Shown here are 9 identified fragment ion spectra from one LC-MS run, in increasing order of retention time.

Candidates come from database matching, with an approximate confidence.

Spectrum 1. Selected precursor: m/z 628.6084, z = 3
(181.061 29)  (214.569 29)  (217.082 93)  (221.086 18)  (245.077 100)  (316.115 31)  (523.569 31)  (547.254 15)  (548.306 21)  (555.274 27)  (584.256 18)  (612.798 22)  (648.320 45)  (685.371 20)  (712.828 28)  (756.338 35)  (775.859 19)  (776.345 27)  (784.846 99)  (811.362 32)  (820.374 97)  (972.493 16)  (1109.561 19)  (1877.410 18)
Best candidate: DEAGSEADHEGTHSTKRG 99%
Modified residues: none
Elemental formula: C73H114N26O33
Calculated monoisotopic mass: 1882.8042 Da
Source protein: Fibrinogen alpha chain (FGA, P02671)
Residues whose order the peaks leave open: D1-E2, E10-T12, S14-G18
Interpreted peaks: a_2+ = 217.082, b_2+ = 245.077, b_3+ = 316.115, y_15+++ = 523.569, y_16+++ = 547.254, y_5+ = 548.306, y_10++ = 555.274, y_11++ = 612.798, y_12++ = 648.320, y_6+ = 685.371, y_13++ = 712.828, y_14++ = 756.338, y_15-H2O++ = 775.859, y_15-NH3++ = 776.345, y_15++ = 784.846, y_16-H2O++ = 811.362, y_16++ = 820.374, y_9+ = 972.493, y_10+ = 1109.561

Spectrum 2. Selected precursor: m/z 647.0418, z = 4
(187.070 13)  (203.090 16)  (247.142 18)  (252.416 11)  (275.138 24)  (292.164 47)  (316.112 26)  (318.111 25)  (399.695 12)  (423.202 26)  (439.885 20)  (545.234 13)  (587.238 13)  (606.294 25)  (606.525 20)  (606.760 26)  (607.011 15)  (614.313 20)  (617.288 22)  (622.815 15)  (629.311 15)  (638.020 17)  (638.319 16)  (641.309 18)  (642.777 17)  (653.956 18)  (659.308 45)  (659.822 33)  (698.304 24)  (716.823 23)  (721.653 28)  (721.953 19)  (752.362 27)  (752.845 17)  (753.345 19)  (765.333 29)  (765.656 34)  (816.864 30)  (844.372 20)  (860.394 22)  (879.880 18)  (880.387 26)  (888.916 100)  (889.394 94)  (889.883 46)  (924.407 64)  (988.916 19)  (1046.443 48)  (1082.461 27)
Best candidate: YKMADEAGSEADHEGTHSTKRGHA 90%
Modified residues: none
Elemental formula: C105H161N35O40S
Calculated monoisotopic mass: 2584.1361 Da
Source protein: Fibrinogen alpha chain (FGA, P02671)
Residues whose order the peaks leave open: Y1-K2, D5-E6, H13-A24
Interpreted peaks: internal AD = 187.070, b_2-NH3+ = 275.138, b_2+ = 292.164, internal ADE = 316.112, internal MAD = 318.111, b_3+ = 423.202, y_12+++ = 439.885, precursor-NH3++++ = 642.777, y_13++ = 716.823, y_21+++ = 721.653, y_14++ = 752.362, y_22+++ = 765.333, y_15++ = 816.864, y_16++ = 860.394, y_17-NH3++ = 880.387, y_17++ = 888.916, y_18++ = 924.407, y_20++ = 1046.443, b_10+ = 1082.461

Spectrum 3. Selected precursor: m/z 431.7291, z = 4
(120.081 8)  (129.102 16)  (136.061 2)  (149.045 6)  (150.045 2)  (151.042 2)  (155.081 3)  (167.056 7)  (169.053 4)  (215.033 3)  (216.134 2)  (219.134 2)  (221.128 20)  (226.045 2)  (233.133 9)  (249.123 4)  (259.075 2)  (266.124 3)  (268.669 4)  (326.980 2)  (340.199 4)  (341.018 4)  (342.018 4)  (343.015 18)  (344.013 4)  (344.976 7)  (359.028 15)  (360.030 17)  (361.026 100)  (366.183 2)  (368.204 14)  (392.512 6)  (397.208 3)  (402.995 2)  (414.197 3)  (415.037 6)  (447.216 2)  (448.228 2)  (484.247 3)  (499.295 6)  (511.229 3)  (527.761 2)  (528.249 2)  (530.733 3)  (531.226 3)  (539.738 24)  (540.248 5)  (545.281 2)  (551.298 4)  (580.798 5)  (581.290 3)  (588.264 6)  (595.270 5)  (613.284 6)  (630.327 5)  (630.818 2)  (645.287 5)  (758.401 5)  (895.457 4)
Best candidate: GRPGPVAGHHQMPRVQ 90%
Modified residues: none
Elemental formula: C73H118N28O19S
Calculated monoisotopic mass: 1722.8849 Da
Source protein: Protein transport protein Sec31A (SEC31A, O94979)
Residues whose order the peaks leave open: G1-G4, G8-H9, P13-Q16
Interpreted peaks: b_5++ = 233.133, b_4+ = 368.204, y_7++ = 448.228, y_4+ = 499.295, y_9++ = 545.281, y_10++ = 580.798, y_5+ = 630.327, y_6+ = 758.401, y_7+ = 895.457

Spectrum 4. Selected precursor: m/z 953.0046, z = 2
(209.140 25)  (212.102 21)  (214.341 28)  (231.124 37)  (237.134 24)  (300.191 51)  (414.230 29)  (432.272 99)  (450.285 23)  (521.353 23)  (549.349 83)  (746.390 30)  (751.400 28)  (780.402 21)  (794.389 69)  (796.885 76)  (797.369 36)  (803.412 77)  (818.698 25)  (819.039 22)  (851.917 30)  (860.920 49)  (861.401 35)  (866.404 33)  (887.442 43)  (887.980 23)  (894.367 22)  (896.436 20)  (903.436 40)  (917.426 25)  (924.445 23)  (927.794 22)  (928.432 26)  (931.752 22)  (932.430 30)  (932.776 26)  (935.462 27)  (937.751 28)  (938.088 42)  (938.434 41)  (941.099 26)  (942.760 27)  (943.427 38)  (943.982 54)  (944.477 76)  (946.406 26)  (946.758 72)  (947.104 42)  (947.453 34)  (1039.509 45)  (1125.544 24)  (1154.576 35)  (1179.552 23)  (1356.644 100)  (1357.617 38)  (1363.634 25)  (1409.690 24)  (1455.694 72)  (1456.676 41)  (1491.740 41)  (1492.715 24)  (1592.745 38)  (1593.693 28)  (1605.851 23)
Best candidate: ALKHVSDDMKTHKNPAL 90%
Modified residues: none
Elemental formula: C82H137N25O25S
Calculated monoisotopic mass: 1903.9938 Da
Source protein: Adenylyl cyclase-associated protein 1 (CAP1, Q01518)
Residues whose order the peaks leave open: A1-L2, S6-D7, D8-K10, T11-K13
Interpreted peaks: y_3+ = 300.191, y_4+ = 414.230, b_4-H2O+ = 432.272, b_4+ = 450.285, a_5+ = 521.353, b_5+ = 549.349, b_13++ = 746.390, b_7+ = 751.400, b_14-H2O++ = 794.389, y_14++ = 796.885, b_14++ = 803.412, b_15++ = 851.917, y_15++ = 860.920, b_16++ = 887.442, precursor-H2O++ = 943.982, precursor-NH3++ = 944.477, b_10+ = 1125.544, y_10+ = 1154.576, y_12+ = 1356.644, y_13+ = 1455.694, b_13+ = 1491.740, y_14+ = 1592.745

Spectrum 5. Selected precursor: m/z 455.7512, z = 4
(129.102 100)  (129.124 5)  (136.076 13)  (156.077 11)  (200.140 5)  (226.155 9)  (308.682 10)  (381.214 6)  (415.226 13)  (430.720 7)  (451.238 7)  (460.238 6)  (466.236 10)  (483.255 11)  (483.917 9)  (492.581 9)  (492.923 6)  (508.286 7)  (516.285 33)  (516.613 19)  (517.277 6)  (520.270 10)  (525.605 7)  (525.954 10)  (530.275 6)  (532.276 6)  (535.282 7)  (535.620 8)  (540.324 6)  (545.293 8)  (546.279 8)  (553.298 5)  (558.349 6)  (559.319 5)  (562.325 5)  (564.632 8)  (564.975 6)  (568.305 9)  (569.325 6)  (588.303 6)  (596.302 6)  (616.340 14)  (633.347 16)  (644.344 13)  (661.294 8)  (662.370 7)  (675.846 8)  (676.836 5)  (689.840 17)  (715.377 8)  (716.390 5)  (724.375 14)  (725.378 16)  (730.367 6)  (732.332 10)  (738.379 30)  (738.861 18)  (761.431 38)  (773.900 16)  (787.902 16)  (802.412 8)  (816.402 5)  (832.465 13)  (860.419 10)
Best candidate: KPPAHEEAKAPSRGFVV 99%
Modified residues: none
Elemental formula: C82H130N24O23
Calculated monoisotopic mass: 1818.9741 Da
Source protein: Vigilin (HDLBP, Q00341)
Residues whose order the peaks leave open: P3-A8, P11-S12, R13-F15
Interpreted peaks: b_2+ = 226.155, y_7++ = 381.214, b_12+++ = 415.226, b_8++ = 430.720, b_10++ = 530.275, y_15+++ = 532.276, b_15+++ = 535.282, b_15+++ isotope = 535.620, y_16+++ = 564.632, b_16+++ = 568.305, y_7+ = 761.431, b_15++ = 802.412, y_8+ = 832.465, b_8+ = 860.419

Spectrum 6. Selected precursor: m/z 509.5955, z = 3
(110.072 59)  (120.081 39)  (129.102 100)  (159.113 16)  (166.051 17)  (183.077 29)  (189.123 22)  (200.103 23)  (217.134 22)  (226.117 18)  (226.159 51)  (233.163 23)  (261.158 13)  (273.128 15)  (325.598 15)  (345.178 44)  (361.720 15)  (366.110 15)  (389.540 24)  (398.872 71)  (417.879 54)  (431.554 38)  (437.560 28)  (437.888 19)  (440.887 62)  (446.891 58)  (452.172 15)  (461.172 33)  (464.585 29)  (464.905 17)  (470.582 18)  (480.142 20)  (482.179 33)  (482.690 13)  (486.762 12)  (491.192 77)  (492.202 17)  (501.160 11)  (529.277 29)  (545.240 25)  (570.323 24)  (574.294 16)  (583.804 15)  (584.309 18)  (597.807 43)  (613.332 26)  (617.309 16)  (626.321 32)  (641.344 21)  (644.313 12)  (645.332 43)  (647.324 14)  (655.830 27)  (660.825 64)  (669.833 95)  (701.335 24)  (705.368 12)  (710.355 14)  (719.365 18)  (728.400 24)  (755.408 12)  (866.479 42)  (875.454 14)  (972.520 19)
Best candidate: [Gln->pyro-Glu]-QYNRVGKVEHGSVA 99%
Modified residues: cyclisation to pyroglutamate on the N-terminus
Elemental formula: C66H103N21O21
Calculated monoisotopic mass: 1525.7637 Da
Source protein: Talin-1 (TLN1, Q9Y490)
Residues whose order the peaks leave open: Q1-R4, K7-E9
Interpreted peaks: immonium H = 110.072, y_2+ = 189.123, b_4++ = 273.128, b_9++ = 529.277, b_4+ = 545.240, b_10++ = 597.807, b_11-H2O++ = 617.309, b_11++ = 626.321, b_5+ = 644.313, b_12-H2O++ = 660.825, b_12++ = 669.833, b_6+ = 701.335, b_13-H2O++ = 710.355, b_13++ = 719.365

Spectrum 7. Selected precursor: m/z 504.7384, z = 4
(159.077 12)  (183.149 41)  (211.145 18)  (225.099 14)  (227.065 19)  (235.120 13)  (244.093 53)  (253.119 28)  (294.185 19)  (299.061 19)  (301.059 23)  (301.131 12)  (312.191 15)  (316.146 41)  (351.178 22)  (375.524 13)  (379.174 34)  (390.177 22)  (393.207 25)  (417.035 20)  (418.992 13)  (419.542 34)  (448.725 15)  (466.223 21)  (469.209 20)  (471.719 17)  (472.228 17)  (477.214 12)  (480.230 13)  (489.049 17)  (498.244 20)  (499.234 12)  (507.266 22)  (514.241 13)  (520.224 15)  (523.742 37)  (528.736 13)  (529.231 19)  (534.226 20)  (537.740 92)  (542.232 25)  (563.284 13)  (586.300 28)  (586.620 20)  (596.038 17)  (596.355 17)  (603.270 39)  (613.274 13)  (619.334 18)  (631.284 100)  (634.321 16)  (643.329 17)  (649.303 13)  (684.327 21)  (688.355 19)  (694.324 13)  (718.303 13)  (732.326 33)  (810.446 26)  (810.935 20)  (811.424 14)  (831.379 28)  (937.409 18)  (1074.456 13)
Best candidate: DQLDHRGDHPLTPGSHYA 99%
Modified residues: none
Elemental formula: C86H126N28O29
Calculated monoisotopic mass: 2014.9246 Da
Source protein: Calcium release-activated calcium channel protein 1 (ORAI1, Q96D31)
Residues whose order the peaks leave open: D1-Q2, L3-D8, P10-L11, Y17-A18
Interpreted peaks: b_2-NH3+ = 227.065, b_2+ = 244.093, y_2+ = 253.119, internal PLT = 312.191, y_6++ = 316.146, internal PGSH = 379.174, y_3+ = 390.177, b_8++ = 469.209, y_4+ = 477.214, b_9-H2O++ = 528.736, b_9-NH3++ = 529.231, y_5+ = 534.226, b_9++ = 537.740, internal PGSHY = 542.232, y_6-H2O+ = 613.274, y_6+ = 631.284, b_12-H2O++ = 684.327, y_7+ = 732.326, b_8+ = 937.409, b_9+ = 1074.456

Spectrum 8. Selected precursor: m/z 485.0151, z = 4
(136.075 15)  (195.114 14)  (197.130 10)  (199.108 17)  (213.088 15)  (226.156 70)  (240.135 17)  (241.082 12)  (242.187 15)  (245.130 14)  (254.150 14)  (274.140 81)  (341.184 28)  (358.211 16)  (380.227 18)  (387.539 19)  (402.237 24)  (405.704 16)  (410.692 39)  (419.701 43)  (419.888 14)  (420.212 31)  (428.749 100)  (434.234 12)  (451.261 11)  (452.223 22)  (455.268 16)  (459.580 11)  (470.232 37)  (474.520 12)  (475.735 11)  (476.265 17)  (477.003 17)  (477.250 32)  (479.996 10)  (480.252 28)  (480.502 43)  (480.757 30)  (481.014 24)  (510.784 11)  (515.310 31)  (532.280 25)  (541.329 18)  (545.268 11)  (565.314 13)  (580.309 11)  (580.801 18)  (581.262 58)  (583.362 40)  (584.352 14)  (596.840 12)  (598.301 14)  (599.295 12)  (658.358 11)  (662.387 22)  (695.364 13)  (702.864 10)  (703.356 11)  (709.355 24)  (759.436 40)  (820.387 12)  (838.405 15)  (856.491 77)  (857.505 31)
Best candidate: EEKPDKEPKPPFLKPTG 90%
Modified residues: none
Elemental formula: C89H141N21O27
Calculated monoisotopic mass: 1936.0306 Da
Source protein: FYN-binding protein 1 (FYB1, O15117)
Residues whose order the peaks leave open: E1-E7, P8-K9, P15-G17
Interpreted peaks: internal PP = 195.114, internal PT = 199.108, internal PD = 213.088, internal KP = 226.156, b_2-H2O+ = 241.082, internal LK = 242.187, internal PF = 245.130, y_3+ = 274.140, internal KPD = 341.184, internal PFL = 358.211, y_7++ = 380.227, y_4+ = 402.237, b_7-H2O++ = 419.701, y_8++ = 428.749, internal PPFL = 455.268, precursor-NH3++++ = 480.757, y_5+ = 515.310, b_9-H2O++ = 532.280, y_10++ = 541.329, b_10-H2O++ = 580.801, b_5-H2O+ = 581.262, internal PPFLK = 583.362, y_11-H2O++ = 596.840, y_6+ = 662.387, b_12-H2O++ = 702.864, b_12-NH3++ = 703.356, b_6-H2O+ = 709.355, y_7+ = 759.436, b_7-H2O+ = 838.405, y_8+ = 856.491

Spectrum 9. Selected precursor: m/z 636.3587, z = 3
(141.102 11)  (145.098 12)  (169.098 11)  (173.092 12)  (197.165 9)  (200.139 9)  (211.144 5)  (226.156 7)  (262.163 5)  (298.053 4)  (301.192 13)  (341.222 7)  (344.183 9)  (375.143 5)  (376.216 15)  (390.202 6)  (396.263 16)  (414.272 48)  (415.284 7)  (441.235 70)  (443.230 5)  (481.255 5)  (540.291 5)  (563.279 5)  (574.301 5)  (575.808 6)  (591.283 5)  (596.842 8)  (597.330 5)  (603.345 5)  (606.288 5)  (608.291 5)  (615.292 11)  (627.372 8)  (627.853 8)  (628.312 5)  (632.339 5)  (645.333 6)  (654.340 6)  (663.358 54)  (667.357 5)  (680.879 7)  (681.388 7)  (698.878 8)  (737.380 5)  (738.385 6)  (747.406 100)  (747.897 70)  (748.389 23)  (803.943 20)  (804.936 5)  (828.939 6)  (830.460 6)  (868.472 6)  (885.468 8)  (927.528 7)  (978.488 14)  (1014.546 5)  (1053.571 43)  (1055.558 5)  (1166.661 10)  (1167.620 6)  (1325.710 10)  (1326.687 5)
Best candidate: TAKLPAPSIDRSTKPPLD 90%
Modified residues: none
Elemental formula: C84H143N23O27
Calculated monoisotopic mass: 1906.0524 Da
Source protein: Lymphocyte cytosolic protein 2 (LCP2, Q13094)
Residues whose order the peaks leave open: T1-A2, P7-K14, P16-D18
Interpreted peaks: internal PA-CO = 141.102, a_2+ = 145.098, internal PA = 169.098, b_2+ = 173.092, internal AK = 200.139, internal LP = 211.144, internal KP = 226.156, b_3+ = 301.192, y_3+ = 344.183, b_4-H2O+ = 396.263, b_4+ = 414.272, y_4+ = 441.235, y_12++ = 663.358, y_13++ = 698.878, y_14++ = 747.406, y_15++ = 803.943, y_12+ = 1325.710

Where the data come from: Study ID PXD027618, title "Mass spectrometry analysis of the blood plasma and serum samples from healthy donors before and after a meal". Sample: Homo sapiens. Healthy donors gave serum before a meal and 3, 5, 7 and 9 h after a meal to follow how microbiota-derived (non-human) peptides in the bloodstream change over time after food intake. Serum peptidomes were searched against a combined human and human-microbiota protein database. Recorded for this sample: material: blood serum; clinical group: healthy; extract: endogenous peptides (below 10 kDa ultrafiltrate, C18 desalted). There was no protease digestion in this experiment. Spectrometer: Q Exactive HF.